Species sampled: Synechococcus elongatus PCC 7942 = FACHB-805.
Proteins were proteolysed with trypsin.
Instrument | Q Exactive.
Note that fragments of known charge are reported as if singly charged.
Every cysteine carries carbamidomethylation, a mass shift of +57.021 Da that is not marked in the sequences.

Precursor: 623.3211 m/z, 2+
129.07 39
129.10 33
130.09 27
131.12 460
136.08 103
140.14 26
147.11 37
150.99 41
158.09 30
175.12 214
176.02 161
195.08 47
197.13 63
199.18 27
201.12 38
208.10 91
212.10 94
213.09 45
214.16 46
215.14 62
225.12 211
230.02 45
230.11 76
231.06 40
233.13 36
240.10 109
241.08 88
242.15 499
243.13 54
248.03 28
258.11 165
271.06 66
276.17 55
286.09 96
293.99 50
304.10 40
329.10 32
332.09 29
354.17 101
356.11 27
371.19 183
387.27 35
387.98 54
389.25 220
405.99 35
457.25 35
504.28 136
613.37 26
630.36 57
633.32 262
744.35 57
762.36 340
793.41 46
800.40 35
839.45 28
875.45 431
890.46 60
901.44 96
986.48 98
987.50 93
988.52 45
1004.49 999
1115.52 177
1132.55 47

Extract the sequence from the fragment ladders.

Precursor record: m/z 623.3211 | charge 2+ | neutral mass 1244.628 Da.

The y ions, taken from the C-terminus, build up from water plus a proton (19.018):
y1 175.12: +156.10 = R
y2 276.17: +101.05 = T
y3 389.25: +113.08 = L/I
y4 504.28: +115.03 = D
y5 633.32: +129.04 = E
y6 762.36: +129.04 = E
y7 875.45: +113.09 = L/I
y8 1004.49: +129.04 = E
y9 1132.55: +128.06 = Q
From the last y ion to the intact peptide (MH+): 113.08 = L/I

From the N-terminus, the b series, with one proton (1.007) as its origin:
b2 242.15: +241.14 = possibly L/I + Q (order not shown)
b3 371.19: +129.04 = E

The peptide matched here is IQELEEDLTR; its mass is calculated as 1244.625 Da. Telling L from I takes more than these masses.

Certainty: 99%
Fragment annotation: {"y1-NH3": 158.09, "y1": 175.12, "int LT-H2O": 197.13, "a2": 214.16, "int LT": 215.14, "b2-NH3": 225.12, "int QE-CO": 230.11, "int QE-H2O": 240.10, "b2": 242.15, "int EL": 243.13, "int QE": 258.11, "y2": 276.17, "b3-NH3": 354.17, "b3": 371.19, "y3": 389.25, "y4": 504.28, "y5": 633.32, "y6-H2O": 744.35, "y6": 762.36, "y7": 875.45, "y8-H2O": 986.48, "y8": 1004.49, "y9-NH3": 1115.52, "y9": 1132.55}